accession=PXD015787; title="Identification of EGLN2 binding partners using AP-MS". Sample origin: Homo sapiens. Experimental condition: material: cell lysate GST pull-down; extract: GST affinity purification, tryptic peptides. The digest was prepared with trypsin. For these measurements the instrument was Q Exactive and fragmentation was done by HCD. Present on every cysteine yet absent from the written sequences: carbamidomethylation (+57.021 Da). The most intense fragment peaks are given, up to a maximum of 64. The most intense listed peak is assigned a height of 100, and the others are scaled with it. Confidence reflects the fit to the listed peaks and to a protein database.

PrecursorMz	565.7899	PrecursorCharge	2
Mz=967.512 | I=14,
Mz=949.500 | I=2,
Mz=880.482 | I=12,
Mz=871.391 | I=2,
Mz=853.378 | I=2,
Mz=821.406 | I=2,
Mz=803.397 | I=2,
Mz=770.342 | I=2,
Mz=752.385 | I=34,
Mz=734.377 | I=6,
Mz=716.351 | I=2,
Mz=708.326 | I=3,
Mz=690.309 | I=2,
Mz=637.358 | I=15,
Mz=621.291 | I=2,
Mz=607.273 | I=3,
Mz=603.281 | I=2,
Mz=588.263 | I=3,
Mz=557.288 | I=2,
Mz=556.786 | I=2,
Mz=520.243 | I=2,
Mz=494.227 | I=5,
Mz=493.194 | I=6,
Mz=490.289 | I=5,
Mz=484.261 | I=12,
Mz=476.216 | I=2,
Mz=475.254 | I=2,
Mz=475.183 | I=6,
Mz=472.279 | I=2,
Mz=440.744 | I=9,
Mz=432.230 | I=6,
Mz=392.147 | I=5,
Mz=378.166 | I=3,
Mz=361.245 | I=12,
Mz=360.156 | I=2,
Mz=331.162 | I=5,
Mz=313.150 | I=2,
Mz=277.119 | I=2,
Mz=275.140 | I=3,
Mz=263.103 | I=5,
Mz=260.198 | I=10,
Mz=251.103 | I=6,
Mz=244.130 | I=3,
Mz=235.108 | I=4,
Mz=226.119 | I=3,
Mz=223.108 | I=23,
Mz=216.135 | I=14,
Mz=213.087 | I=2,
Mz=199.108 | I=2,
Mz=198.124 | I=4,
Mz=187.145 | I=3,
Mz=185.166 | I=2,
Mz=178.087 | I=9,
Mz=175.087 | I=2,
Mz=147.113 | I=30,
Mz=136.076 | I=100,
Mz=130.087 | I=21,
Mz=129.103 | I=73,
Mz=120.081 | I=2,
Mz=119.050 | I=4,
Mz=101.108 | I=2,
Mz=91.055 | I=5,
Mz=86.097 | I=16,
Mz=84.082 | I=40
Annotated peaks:
m/z 147.113: y1 +K
m/z 260.198: y2 +L
m/z 361.245: y3 +T
m/z 490.289: y4 +E
m/z 637.358: y5 +F
m/z 752.385: y6 +D
m/z 880.482: y7 +K
m/z 440.744: y7²⁺
m/z 967.512: y8 +S
m/z 484.261: y8²⁺
m/z 251.103: b2 +YS
m/z 494.227: b4 +KD
m/z 770.342: b6 +FE
m/z 871.391: b7 +T
m/z 129.103: y1-H2O
m/z 130.087: y1-NH3
m/z 472.279: y4-H2O
m/z 734.377: y6-H2O
m/z 432.230: y7-NH3²⁺
m/z 949.500: y8-H2O
m/z 475.254: y8-H2O²⁺
m/z 476.216: b4-H2O
m/z 853.378: b7-H2O
m/z 223.108: a2
m/z 556.786: parent-H2O²⁺
m/z 198.124: int(SK-H2O)
m/z 216.135: int(SK)
m/z 235.108: int(DF-CO)
m/z 244.130: int(KD)
m/z 263.103: int(DF)
m/z 277.119: int(FE)
m/z 313.150: int(SKD-H2O)
m/z 331.162: int(SKD)
m/z 360.156: int(FET-H2O)
m/z 378.166: int(FET)
m/z 392.147: int(DFE)
m/z 493.194: int(DFET)
m/z 520.243: int(KDFE)
m/z 84.082: imm(K-NH3)
m/z 86.097: imm(L/I)
m/z 101.108: imm(K)
m/z 120.081: imm(F)
m/z 136.076: imm(Y)
m/z 557.288: parent-H2O²⁺ M+1
ID: YSKDFETLK - very strong
Mods: none | Formula: C52H79N11O17 | Precursor mass error: -0.3 ppm | Backbone bonds with an ion: 8 of 8 | Taxon: Schistosoma japonicum | Residues the ladder does not order: none